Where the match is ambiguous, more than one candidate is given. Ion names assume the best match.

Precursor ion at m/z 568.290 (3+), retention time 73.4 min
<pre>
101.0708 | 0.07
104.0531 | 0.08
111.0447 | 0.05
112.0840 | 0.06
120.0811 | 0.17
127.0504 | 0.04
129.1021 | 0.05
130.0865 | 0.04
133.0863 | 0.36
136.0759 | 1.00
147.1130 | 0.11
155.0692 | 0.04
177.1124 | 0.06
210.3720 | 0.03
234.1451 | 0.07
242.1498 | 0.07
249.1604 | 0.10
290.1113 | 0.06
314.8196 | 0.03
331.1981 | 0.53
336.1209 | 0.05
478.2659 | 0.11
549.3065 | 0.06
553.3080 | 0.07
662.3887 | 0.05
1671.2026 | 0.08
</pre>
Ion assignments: 136.0759 imm Y | 331.1981 y3 | 120.0811 imm F | 147.1130 y1 | 478.2659 y4 | 104.0531 imm M | 234.1451 y2 | 242.1498 internal LQ | 101.0708 imm Q | 549.3065 y5 | 129.1021 y1-H2O | 336.1209 b3 | 662.3887 y6 | 130.0865 y1-NH3
Top candidate: GDYLYGMLQIAFPSK (0.99)
Modified residues: none
Elemental formula: C80H119N17O22S
Calculated mass: 1701.8436 Da
Intensity explained: 72%
Backbone bonds with an ion: 7 of 14
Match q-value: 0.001
From protein: Outer membrane protein beta-barrel domain-containing protein (TPE_2784, S6A5C7)
Location: 67-81
Observed mass: 1701.848 Da

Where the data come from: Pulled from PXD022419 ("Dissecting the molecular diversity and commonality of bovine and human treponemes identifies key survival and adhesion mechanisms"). Enzyme used for proteolysis: trypsin. The mass spectrometer used for acquisition was Q Exactive.